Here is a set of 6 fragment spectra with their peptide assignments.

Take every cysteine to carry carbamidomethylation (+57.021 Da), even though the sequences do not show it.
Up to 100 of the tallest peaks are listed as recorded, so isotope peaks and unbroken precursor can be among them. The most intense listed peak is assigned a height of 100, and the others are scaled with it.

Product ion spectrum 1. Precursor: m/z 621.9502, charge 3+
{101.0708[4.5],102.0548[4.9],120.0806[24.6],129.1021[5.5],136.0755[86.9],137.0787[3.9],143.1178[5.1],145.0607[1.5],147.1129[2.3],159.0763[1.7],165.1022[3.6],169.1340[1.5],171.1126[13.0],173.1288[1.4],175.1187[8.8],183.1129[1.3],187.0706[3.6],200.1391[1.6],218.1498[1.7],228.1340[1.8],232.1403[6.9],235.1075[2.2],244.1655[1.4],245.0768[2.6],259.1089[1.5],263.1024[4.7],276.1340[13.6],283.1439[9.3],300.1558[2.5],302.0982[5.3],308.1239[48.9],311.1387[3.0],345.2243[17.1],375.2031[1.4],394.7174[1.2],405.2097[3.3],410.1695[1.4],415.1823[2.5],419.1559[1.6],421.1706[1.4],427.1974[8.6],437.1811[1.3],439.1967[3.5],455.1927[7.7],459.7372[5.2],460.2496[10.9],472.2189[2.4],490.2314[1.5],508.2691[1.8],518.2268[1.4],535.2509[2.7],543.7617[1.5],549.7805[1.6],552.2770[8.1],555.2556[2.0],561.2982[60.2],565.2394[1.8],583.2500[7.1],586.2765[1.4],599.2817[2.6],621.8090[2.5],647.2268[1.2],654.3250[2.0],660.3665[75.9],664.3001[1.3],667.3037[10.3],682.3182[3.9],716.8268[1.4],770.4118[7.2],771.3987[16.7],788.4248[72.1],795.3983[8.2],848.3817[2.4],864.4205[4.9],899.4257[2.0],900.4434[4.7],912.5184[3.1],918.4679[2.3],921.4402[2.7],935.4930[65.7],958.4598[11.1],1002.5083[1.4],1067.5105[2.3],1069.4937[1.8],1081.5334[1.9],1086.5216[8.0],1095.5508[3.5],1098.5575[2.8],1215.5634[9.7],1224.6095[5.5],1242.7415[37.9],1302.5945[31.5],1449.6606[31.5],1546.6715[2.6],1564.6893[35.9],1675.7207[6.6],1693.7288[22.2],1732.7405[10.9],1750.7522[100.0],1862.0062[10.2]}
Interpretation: LGEDFSEQYKDFTER - 99%
Annotation: [(101.0708, "Imm-Q"), (102.0548, "Imm-E"), (120.0806, "Imm-F"), (136.0755, "Imm-Y"), (137.0787, "Imm-Y isotope"), (143.1178, "a2"), (159.0763, "internal GE-CO"), (171.1126, "b2"), (175.1187, "y1"), (187.0706, "internal GE"), (235.1075, "internal FS"), (245.0768, "internal ED"), (263.1024, "internal DF"), (300.1558, "b3"), (302.0982, "internal GED"), (405.2097, "y3"), (415.1823, "b4"), (421.1706, "internal EQY"), (535.2509, "y4-NH3"), (543.7617, "y8^2+"), (552.2770, "y4"), (667.3037, "y5"), (716.8268, "y11-NH3^2+"), (795.3983, "y6"), (958.4598, "y7"), (1069.4937, "y8-NH3"), (1086.5216, "y8"), (1215.5634, "y9"), (1302.5945, "y10"), (1449.6606, "y11"), (1546.6715, "y12-H2O"), (1564.6893, "y12"), (1675.7207, "y13-H2O"), (1693.7288, "y13"), (1732.7405, "y14-H2O"), (1750.7522, "y14")]

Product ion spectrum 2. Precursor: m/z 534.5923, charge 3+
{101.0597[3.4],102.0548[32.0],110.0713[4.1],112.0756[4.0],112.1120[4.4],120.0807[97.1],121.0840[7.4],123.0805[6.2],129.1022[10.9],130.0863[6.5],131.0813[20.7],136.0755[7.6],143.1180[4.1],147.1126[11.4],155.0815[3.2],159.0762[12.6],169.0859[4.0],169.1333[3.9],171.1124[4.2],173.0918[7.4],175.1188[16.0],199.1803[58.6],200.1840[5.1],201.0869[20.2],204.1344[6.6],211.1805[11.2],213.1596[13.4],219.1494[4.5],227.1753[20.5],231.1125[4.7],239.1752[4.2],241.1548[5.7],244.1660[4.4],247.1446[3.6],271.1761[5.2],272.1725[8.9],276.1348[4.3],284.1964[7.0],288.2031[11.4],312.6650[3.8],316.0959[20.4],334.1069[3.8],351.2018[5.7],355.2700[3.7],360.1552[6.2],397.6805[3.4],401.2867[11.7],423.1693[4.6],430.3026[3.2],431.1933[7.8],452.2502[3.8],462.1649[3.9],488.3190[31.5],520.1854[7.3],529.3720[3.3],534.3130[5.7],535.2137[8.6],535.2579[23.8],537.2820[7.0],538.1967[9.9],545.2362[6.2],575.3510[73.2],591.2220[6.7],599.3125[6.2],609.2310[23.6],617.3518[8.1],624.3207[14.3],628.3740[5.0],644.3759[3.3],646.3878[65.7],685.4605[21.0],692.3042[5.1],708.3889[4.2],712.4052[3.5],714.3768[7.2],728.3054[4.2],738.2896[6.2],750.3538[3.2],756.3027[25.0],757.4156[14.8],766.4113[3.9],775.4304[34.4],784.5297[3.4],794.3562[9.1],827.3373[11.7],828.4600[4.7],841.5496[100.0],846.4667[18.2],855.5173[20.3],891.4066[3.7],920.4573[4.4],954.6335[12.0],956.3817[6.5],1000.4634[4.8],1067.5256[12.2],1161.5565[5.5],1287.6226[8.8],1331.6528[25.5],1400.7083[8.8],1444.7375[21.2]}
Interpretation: FGAM[+15.9949]DAFAEASSIIR - 99%
Annotation: [(102.0548, "Imm-E"), (120.0807, "Imm-F"), (121.0840, "Imm-F isotope"), (131.0813, "internal AS-CO"), (159.0762, "internal AS"), (173.0918, "internal AE-CO"), (175.1188, "y1"), (199.1803, "internal II-CO"), (200.1840, "internal II-CO isotope"), (201.0869, "internal AE"), (227.1753, "internal II"), (271.1761, "y2-NH3"), (276.1348, "b3"), (288.2031, "y2"), (334.1069, "internal AM[+15.9949]D"), (401.2867, "y3"), (423.1693, "b4"), (488.3190, "y4"), (520.1854, "b5-H2O"), (538.1967, "b5"), (545.2362, "b6-CH4SO"), (575.3510, "y5"), (591.2220, "b6-H2O"), (609.2310, "b6"), (628.3740, "y6-H2O"), (646.3878, "y6"), (692.3042, "b7-CH4SO"), (728.3054, "a7"), (738.2896, "b7-H2O"), (756.3027, "b7"), (757.4156, "y7-H2O"), (775.4304, "y7"), (827.3373, "b8"), (828.4600, "y8-H2O"), (846.4667, "y8"), (956.3817, "b9")]

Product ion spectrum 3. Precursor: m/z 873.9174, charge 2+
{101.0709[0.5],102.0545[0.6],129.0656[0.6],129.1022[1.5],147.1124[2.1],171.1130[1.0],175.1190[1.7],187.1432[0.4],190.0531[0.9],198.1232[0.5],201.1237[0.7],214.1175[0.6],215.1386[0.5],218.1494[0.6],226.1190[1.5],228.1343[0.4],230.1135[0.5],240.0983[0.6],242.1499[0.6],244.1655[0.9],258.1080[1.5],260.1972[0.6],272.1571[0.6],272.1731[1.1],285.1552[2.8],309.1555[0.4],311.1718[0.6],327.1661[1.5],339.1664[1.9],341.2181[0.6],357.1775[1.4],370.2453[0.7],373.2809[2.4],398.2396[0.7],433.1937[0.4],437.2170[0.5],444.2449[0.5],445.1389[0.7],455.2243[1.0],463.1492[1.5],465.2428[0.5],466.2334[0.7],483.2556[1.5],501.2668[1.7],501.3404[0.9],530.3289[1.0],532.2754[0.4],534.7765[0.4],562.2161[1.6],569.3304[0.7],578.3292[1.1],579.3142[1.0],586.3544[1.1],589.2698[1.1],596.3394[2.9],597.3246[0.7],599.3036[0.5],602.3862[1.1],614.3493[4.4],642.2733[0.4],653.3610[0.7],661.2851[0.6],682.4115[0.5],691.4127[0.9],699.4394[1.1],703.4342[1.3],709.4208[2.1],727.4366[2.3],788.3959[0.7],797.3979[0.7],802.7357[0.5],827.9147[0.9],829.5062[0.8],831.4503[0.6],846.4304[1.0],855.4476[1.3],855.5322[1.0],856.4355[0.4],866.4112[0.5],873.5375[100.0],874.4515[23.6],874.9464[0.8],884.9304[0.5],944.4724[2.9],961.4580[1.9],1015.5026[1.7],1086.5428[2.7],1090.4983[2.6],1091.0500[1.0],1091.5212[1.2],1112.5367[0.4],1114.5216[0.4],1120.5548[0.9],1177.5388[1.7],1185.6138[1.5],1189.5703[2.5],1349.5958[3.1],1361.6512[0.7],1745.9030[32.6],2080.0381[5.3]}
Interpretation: LGNLCVEDSNINEAAK - 90%
Annotation: [(102.0545, "Imm-E"), (129.1022, "y1-H2O"), (147.1124, "y1"), (171.1130, "b2"), (201.1237, "y2-NH3"), (218.1494, "y2"), (272.1571, "y3-NH3"), (285.1552, "b3"), (370.2453, "a4"), (398.2396, "b4"), (532.2754, "y5"), (846.4304, "y8"), (961.4580, "y9"), (1090.4983, "y10"), (1189.5703, "y11"), (1349.5958, "y12")]

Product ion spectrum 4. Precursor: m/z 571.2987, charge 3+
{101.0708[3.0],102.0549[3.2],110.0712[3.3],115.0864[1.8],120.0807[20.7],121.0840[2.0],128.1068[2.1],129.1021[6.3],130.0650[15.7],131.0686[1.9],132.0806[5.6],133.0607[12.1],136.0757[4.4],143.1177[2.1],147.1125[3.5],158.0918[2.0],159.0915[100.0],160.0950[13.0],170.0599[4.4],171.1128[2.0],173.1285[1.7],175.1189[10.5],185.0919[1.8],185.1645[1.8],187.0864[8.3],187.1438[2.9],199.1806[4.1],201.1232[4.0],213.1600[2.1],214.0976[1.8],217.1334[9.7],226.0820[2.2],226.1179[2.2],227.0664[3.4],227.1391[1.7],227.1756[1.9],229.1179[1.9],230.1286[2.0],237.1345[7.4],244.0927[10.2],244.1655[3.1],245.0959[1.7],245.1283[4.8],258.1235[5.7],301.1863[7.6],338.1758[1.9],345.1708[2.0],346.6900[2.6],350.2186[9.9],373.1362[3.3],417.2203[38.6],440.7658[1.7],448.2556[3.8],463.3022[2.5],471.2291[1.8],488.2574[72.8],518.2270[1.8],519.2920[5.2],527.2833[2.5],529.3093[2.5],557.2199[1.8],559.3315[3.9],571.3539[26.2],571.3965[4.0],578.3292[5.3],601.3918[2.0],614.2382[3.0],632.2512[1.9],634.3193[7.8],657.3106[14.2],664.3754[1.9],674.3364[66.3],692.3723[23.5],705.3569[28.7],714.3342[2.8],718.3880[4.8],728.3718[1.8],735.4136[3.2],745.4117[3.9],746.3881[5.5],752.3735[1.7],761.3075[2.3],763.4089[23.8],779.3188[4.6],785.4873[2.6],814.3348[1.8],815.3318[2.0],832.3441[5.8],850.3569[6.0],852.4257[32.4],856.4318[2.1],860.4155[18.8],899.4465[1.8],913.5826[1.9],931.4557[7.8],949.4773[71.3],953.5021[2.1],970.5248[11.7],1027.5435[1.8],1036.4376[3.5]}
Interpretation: VHLLDNAPFADAFGPK - 99%
Annotation: [(110.0712, "Imm-H"), (120.0807, "Imm-F"), (121.0840, "Imm-F isotope"), (129.1021, "y1-H2O"), (147.1125, "y1"), (227.1391, "y2-NH3"), (237.1345, "b2"), (244.1655, "y2"), (301.1863, "y3"), (338.1758, "b6-NH3^2+"), (346.6900, "b6^2+"), (350.2186, "b3"), (448.2556, "y4"), (463.3022, "b4"), (519.2920, "y5"), (578.3292, "b5"), (634.3193, "y6"), (664.3754, "a6"), (692.3723, "b6"), (705.3569, "y7"), (735.4136, "a7"), (746.3881, "b7-NH3"), (763.4089, "b7"), (852.4257, "y8"), (949.4773, "y9")]

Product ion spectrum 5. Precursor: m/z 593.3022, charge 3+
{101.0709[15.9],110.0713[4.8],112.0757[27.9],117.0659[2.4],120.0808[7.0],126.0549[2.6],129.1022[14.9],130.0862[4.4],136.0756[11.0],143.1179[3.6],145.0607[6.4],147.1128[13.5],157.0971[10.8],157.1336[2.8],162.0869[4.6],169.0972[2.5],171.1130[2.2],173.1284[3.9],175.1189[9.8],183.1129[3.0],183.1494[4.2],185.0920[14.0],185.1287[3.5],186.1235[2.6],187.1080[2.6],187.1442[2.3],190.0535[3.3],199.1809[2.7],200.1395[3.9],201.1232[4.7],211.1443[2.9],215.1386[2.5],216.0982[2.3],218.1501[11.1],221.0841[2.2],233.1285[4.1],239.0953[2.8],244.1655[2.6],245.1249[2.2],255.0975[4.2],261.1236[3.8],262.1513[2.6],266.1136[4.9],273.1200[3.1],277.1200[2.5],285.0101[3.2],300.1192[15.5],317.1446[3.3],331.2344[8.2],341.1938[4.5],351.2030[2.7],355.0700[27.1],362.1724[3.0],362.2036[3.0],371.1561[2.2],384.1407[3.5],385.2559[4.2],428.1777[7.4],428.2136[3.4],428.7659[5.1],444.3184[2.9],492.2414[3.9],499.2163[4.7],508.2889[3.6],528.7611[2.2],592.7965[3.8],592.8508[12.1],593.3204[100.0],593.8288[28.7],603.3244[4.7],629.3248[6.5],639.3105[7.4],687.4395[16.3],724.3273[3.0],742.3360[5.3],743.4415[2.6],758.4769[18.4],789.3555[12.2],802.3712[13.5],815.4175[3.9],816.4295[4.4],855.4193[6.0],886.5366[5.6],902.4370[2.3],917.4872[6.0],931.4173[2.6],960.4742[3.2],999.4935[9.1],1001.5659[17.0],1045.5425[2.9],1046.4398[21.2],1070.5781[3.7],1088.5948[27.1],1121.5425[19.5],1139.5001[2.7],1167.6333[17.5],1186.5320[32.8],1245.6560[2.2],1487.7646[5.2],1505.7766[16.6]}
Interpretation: SGQPYTVQTNVYVHGK - 90%
Annotation: [(101.0709, "Imm-Q"), (110.0713, "Imm-H"), (117.0659, "a2"), (129.1022, "y1-H2O"), (130.0862, "y1-NH3"), (136.0756, "Imm-Y"), (145.0607, "b2"), (147.1128, "y1"), (186.1235, "y2-H2O"), (187.1080, "y2-NH3"), (245.1249, "a3"), (273.1200, "b3"), (341.1938, "y3"), (603.3244, "y5"), (816.4295, "y7"), (917.4872, "y8"), (1045.5425, "y9"), (1245.6560, "y11"), (1487.7646, "y13-H2O"), (1505.7766, "y13")]

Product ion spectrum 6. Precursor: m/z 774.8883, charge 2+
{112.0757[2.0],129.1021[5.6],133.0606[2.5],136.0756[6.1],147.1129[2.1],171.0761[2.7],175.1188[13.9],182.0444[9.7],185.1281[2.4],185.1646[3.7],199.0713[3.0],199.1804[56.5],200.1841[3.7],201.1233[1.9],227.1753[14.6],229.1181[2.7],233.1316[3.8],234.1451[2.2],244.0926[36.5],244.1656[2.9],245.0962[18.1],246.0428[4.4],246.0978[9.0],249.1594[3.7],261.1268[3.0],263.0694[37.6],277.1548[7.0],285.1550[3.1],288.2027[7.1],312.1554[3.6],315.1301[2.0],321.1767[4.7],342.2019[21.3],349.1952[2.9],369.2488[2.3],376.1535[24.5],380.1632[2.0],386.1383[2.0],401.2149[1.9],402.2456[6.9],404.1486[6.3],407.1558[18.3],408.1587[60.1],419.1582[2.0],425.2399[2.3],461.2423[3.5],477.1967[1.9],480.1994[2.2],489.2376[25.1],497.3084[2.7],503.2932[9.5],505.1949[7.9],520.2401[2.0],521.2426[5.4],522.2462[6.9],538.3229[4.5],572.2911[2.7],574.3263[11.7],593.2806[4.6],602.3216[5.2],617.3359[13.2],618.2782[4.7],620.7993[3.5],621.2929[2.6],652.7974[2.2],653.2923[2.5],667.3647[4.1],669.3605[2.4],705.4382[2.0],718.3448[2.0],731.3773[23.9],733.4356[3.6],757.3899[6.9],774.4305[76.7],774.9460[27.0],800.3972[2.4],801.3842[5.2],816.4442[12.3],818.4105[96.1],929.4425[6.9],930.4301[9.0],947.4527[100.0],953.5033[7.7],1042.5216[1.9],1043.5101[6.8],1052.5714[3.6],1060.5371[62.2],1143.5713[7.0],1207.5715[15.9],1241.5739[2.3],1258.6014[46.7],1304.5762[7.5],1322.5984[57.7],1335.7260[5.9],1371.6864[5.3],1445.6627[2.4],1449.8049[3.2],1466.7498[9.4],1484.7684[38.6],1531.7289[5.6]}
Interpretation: LIDM[+15.9949]LESNNTNLR - 99%
Annotation: [(175.1188, "y1"), (199.1804, "a2"), (200.1841, "a2 isotope"), (201.1233, "internal ID-CO"), (227.1753, "b2"), (229.1181, "internal ID"), (233.1316, "internal M[+15.9949]L-CO"), (261.1268, "internal M[+15.9949]L"), (263.0694, "internal DM[+15.9949]"), (288.2027, "y2"), (342.2019, "b3"), (376.1535, "internal IDM[+15.9949]"), (402.2456, "y3"), (425.2399, "b4-CH4SO"), (461.2423, "a4"), (489.2376, "b4"), (503.2932, "y4"), (505.1949, "internal DM[+15.9949]LE"), (538.3229, "b5-CH4SO"), (574.3263, "a5"), (602.3216, "b5"), (617.3359, "y5"), (652.7974, "y11-H2O^2+"), (653.2923, "y11-NH3^2+"), (667.3647, "b6-CH4SO"), (718.3448, "y12^2+"), (801.3842, "y7-NH3"), (929.4425, "y8-H2O"), (930.4301, "y8-NH3"), (947.4527, "y8"), (1042.5216, "y9-H2O"), (1043.5101, "y9-NH3"), (1060.5371, "y9"), (1143.5713, "y10-CH4SO"), (1207.5715, "y10"), (1258.6014, "y11-CH4SO"), (1322.5984, "y11"), (1371.6864, "y12-CH4SO")]

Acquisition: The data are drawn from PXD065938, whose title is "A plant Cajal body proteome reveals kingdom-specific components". Sample source (organism): Nicotiana benthamiana. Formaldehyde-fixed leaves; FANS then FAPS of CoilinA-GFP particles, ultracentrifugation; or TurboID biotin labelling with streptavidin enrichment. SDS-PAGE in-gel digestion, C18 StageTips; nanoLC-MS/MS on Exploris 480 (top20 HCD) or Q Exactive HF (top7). Proteins were cut into peptides with trypsin. Fragments with a clear isotope pattern were recalculated as singly charged ions.